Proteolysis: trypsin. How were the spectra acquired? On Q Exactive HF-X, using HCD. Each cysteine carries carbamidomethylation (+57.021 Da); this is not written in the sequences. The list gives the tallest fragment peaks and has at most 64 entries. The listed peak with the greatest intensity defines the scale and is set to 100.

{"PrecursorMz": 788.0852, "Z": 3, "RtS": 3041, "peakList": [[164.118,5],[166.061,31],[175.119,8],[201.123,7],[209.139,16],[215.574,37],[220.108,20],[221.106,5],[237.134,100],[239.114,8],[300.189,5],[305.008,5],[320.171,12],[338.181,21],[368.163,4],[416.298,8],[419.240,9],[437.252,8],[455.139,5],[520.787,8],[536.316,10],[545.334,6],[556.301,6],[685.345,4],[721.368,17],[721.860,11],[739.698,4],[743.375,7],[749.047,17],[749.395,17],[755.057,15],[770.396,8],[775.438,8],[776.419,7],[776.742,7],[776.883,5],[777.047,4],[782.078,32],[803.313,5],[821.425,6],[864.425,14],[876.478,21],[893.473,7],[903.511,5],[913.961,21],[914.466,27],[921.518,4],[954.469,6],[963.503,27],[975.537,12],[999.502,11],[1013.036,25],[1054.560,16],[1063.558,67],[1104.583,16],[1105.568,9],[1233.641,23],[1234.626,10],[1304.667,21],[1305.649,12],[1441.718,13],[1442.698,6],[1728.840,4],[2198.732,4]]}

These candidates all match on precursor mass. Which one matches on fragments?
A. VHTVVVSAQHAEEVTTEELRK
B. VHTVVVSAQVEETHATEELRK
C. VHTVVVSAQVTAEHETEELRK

A
b and y ion matches: 20 for A, 15 for B and 15 for C.

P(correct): 0.99
Peak labels: 237.134 b2, 1063.558 y19++, 782.078 p-H2O+++, 914.466 y16++ iso1, 963.503 y17++, 1013.036 y18++, 1233.641 y10, 1304.667 y11, 913.961 y16++, 876.478 y7, 338.181 b3, 721.368 y12++, 1054.560 y19-H2O++, 1104.583 y9, 209.139 a2, 755.057 y20+++, 864.425 y15++, 1441.718 y12, 975.537 y8, 320.171 b3-H2O, 536.316 b5, 419.240 b4-H2O, 416.298 y3, 520.787 b10-H2O++, 239.114 internal HT, 775.438 y6, 437.252 b4, 201.123 internal TV, 556.301 b11-H2O++, 545.334 y4, 300.189 internal TVV, 903.511 b9-H2O, 776.883 y13-NH3++, 921.518 b9, 685.345 b13-H2O++